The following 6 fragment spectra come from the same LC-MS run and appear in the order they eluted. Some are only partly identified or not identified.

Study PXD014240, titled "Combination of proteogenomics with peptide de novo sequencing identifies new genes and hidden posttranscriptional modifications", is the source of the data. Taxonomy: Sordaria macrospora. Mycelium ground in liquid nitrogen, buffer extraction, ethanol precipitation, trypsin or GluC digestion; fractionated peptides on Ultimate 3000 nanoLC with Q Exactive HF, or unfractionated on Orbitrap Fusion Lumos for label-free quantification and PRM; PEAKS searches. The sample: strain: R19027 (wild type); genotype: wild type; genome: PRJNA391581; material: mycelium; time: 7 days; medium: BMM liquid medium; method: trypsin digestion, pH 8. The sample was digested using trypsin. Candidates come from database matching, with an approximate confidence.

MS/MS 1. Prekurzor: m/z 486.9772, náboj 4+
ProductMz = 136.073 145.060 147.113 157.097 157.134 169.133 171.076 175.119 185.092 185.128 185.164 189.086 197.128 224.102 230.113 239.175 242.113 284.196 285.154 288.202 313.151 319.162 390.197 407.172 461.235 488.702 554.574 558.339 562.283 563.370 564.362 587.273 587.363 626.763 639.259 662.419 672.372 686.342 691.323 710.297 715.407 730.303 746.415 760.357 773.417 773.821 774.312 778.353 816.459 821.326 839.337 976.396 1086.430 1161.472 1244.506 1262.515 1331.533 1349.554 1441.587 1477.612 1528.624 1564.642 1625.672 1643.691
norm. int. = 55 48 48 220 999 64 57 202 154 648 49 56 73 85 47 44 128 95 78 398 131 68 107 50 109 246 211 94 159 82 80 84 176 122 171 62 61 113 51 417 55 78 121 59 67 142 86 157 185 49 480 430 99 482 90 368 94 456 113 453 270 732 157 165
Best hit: AIVPSGASTGQHEAC[Cysteinyl]ELR
Probability correct: 0.90
Calculated monoisotopic mass: 1943.8829 Da
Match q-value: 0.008
Source protein: Enolase (SMACR_00379, A0A8S8ZQ61)
Organism: Sordaria macrospora
Neutral mass: 1943.880 Da
Peak labels:
y1 175.119
y2 288.202
y4 639.259
y5 710.297
y6 839.337
y7 976.396
y7++ 488.702
y9 1161.472
y10 1262.515
y11 1349.554
y13 1477.612
y14 1564.642
y15+++ 554.574
b2 185.128
b3 284.196
y6-H2O 821.326
y10-H2O 1244.506
y11-H2O 1331.533
y13-H2O++ 730.303
y14-H2O++ 773.821
y14-NH3++ 774.312
y15-H2O 1643.691
a2 157.134
int(SG) 145.060
int(PS-CO) 157.097
int(VP-CO) 169.133
int(ST-H2O) 171.076
int(PS) 185.092
int(ST) 189.086
int(VP) 197.128
int(PSG-H2O) 224.102
int(PSG) 242.113
int(PSGA) 313.151

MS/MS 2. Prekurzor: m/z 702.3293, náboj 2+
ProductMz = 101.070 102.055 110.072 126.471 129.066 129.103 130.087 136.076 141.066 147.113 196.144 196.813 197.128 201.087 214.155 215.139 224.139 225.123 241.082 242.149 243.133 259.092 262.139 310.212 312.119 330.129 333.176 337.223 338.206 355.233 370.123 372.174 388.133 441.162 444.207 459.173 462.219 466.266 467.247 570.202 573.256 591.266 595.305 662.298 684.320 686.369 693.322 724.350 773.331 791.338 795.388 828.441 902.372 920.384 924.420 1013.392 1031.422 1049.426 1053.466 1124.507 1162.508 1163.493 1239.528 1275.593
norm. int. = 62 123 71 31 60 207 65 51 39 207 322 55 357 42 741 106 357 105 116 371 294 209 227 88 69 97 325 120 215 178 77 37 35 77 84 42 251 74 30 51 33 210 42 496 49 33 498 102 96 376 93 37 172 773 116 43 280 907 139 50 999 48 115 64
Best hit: QLLEEEAEEADK
Probability correct: 0.99
Calculated monoisotopic mass: 1402.6464 Da
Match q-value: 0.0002
Source protein: Tropomyosin (SMACR_07536, A0A8S9A0W7)
Organism: Sordaria macrospora
Neutral mass: 1402.644 Da
Peak labels:
y1 147.113
y2 262.139
y3 333.176
y4 462.219
y5 591.266
y6 662.298
y7 791.338
y8 920.384
y9 1049.426
y10 1162.508
y11 1275.593
b2 242.149
b3 355.233
y1-H2O 129.103
y1-NH3 130.087
y4-H2O 444.207
y5-H2O 573.256
y7-H2O 773.331
y8-H2O 902.372
y9-H2O 1031.422
b2-H2O 224.139
b2-NH3 225.123
b3-H2O 337.223
b3-NH3 338.206
b4-H2O 466.266
b4-NH3 467.247
b5-H2O 595.305
b6-H2O 724.350
b7-H2O 795.388
b9-H2O 1053.466
b10-H2O 1124.507
b11-H2O 1239.528
a1 101.070
a2 214.155
prec-H2O++ 693.322
int(EA) 201.087
int(LE-CO) 215.139
int(EE-H2O) 241.082
int(LE) 243.133
int(EE) 259.092
int(EEA-H2O) 312.119
int(EEA) 330.129
int(EEE-H2O) 370.123
int(LEE) 372.174
int(EEE) 388.133
int(EEEA) 459.173
immonium E 102.055

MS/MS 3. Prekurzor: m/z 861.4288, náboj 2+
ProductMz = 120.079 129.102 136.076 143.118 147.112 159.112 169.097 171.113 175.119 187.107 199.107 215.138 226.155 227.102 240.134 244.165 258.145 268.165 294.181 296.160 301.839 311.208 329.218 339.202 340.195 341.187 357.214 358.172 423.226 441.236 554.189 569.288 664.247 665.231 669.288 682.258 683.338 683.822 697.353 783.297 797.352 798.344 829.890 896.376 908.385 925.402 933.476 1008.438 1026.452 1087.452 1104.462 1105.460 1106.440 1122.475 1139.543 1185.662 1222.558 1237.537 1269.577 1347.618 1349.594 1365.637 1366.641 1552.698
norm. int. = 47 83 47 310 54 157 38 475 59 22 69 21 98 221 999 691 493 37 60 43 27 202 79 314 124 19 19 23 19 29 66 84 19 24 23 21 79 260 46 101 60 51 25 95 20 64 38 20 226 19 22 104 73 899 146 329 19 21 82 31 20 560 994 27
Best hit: AVSVPELTQQM[Dioxidation]FDPK
Probability correct: 0.90
Calculated monoisotopic mass: 1720.8342 Da
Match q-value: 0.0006
Neutral mass: 1720.843 Da
Peak labels:
y1 147.112
y2 244.165
y5 669.288
y6 797.352
y7 925.402
y8 1026.452
y9 1139.543
y11 1365.637
b2 171.113
b3 258.145
b4 357.214
y1-H2O 129.102
y2-H2O 226.155
y3-H2O 341.187
y7-NH3 908.385
y8-H2O 1008.438
y11-H2O 1347.618
b3-H2O 240.134
b4-H2O 339.202
a2 143.118
a4 329.218
int(VS-CO) 159.112
int(VS-H2O) 169.097
int(VS) 187.107
int(PE-CO) 199.107
int(LT) 215.138
int(PE) 227.102
int(TQQ) 358.172
int(PELT) 441.236
int(QM[Dioxidation]FD) 554.189
int(PELTQQ) 697.353
immonium F 120.079

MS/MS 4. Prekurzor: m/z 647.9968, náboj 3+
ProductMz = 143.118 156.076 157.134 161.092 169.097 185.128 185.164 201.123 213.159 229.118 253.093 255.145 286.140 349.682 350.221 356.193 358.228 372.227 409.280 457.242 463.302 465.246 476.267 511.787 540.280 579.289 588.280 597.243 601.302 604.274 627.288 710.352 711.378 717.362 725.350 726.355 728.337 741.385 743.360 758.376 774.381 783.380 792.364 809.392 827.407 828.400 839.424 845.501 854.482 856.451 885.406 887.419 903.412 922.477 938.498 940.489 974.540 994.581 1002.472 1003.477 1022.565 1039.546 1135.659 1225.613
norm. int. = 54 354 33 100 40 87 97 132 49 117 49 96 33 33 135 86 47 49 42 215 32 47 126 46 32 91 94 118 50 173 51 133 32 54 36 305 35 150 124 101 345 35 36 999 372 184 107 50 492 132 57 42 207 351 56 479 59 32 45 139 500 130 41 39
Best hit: VIHDNFTIVEGLM[Oxidation]TTVH
Probability correct: 0.99
Calculated monoisotopic mass: 1940.9666 Da
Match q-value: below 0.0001
Source protein: Glyceraldehyde-3-phosphate dehydrogenase (GPD, Q8WZN0)
Organism: Sordaria macrospora
Neutral mass: 1940.969 Da
Peak labels:
y1 156.076
y2 255.145
y3 356.193
y4 457.242
y5 604.274
y6 717.362
y7 774.381
y8 903.412
b2 213.159
b3 350.221
b4 465.246
b5 579.289
b6 726.355
b7 827.407
b8 940.489
b9 1039.546
b11 1225.613
y5-CH4SO 540.280
y8-CH4SO 839.424
y8-H2O 885.406
y9-CH4SO 938.498
b7-H2O 809.392
b8-H2O 922.477
a2 185.164
int(TV) 201.123
int(VE) 229.118
int(HD) 253.093
int(VEG) 286.140

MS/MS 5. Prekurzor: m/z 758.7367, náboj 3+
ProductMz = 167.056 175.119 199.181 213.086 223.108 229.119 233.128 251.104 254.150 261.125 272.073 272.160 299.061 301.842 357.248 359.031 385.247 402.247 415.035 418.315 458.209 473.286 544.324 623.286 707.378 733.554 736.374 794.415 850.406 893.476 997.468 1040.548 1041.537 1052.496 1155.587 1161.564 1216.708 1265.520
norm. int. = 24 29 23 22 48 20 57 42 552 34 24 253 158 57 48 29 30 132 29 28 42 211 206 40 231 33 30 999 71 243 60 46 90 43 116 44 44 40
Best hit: GTIIPYGGTFLNFVSYAAGAVR
Probability correct: 0.90
Calculated monoisotopic mass: 2273.1845 Da
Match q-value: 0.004
Source protein: Transketolase (SMACR_04018, A0A8S8ZPE7)
Organism: Sordaria macrospora
Neutral mass: 2273.188 Da
Peak labels:
y1 175.119
y4 402.247
y5 473.286
y6 544.324
y7 707.378
y8 794.415
y9 893.476
y10 1040.548
b3 272.160
b4 385.247
b3-H2O 254.150
a4 357.248
int(SY-CO) 223.108
int(PY-CO) 233.128
int(SY) 251.104
int(PY) 261.125
int(PYGGTF) 623.286

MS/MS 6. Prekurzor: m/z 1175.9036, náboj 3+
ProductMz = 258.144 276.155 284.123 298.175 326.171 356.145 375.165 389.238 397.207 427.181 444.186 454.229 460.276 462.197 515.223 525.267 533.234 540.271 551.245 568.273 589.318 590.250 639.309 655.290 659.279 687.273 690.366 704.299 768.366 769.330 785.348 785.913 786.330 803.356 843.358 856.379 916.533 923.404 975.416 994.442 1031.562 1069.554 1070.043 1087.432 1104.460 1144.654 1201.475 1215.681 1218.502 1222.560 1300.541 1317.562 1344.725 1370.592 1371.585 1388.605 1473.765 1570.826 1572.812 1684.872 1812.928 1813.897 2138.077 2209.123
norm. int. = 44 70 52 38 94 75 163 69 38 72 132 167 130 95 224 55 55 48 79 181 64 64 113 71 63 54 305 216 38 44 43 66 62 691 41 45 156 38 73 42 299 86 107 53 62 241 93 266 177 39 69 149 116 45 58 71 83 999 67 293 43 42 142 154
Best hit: [Delta:H(2)C(2)]-YGQSAGNVGDEGGVAPDIQNPEEALDLITEAIEK
Probability correct: 0.50
Neutral mass: 3524.689 Da
Peak labels:
y2 276.155
y3 389.238
y4 460.276
y5 589.318
y6 690.366
y8 916.533
y9 1031.562
y10 1144.654
y11 1215.681
y12 1344.725
y13 1473.765
y14 1570.826
y14++ 785.913
y15 1684.872
y16 1812.928
y19 2138.077
y19++ 1069.554
y20 2209.123
b3 375.165
b4 462.197
b5 533.234
b6 590.250
b7 704.299
b10 975.416
b11 1104.460
b13 1218.502
b14 1317.562
b15 1388.605
y2-H2O 258.144
b4-H2O 444.186
b5-H2O 515.223
b7-NH3 687.273
b9-NH3 843.358
b11-NH3 1087.432
b13-NH3 1201.475
b14-NH3 1300.541
b15-H2O 1370.592
b15-NH3 1371.585
int(APD) 284.123
int(PDI) 326.171
int(PEE) 356.145
int(APDI) 397.207
int(PEEA) 427.181
int(PDIQ) 454.229
int(PDIQN) 568.273
int(PEEALD) 655.290